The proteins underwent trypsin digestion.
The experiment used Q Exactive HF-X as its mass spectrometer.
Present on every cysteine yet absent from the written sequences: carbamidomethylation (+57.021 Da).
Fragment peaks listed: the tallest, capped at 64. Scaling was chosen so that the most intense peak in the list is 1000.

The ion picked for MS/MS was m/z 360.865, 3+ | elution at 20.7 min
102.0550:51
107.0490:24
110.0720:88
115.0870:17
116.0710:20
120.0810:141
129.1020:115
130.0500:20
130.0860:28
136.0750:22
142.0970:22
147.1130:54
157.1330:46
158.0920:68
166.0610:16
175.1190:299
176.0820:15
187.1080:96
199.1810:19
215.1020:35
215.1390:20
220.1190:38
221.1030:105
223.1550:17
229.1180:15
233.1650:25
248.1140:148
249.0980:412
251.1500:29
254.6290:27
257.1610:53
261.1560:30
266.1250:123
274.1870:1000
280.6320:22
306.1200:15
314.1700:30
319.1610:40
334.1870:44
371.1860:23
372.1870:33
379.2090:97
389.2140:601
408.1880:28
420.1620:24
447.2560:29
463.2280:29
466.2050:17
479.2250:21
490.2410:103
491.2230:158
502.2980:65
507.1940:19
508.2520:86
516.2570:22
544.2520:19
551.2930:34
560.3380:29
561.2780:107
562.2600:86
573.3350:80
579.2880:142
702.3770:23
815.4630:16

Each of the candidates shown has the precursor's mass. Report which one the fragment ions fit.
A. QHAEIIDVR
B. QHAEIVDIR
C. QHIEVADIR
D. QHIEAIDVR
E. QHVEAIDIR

D, i.e. QHIEAIDVR. Matched ions (b and y): 8 for A, 6 for B, 8 for C, 12 for D and 3 for E.

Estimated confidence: 99%
Explained peaks:
mz,ion
175.12,y(1)
274.19,y(2)
389.21,y(3)
502.30,y(4)
573.34,y(5)
702.38,y(6)
815.46,y(7)
266.13,b(2)
379.21,b(3)
508.25,b(4)
254.63,b(4)++
579.29,b(5)
158.09,y(1)-NH3
257.16,y(2)-NH3
372.19,y(3)-NH3
248.11,b(2)-H2O
249.10,b(2)-NH3
490.24,b(4)-H2O
491.22,b(4)-NH3
561.28,b(5)-H2O
562.26,b(5)-NH3
551.29,a(5)
187.11,internal DV-CO
215.10,internal DV
223.16,internal HI-CO
229.12,internal ID
251.15,internal HI
314.17,internal IEA
102.06,imm E
110.07,imm H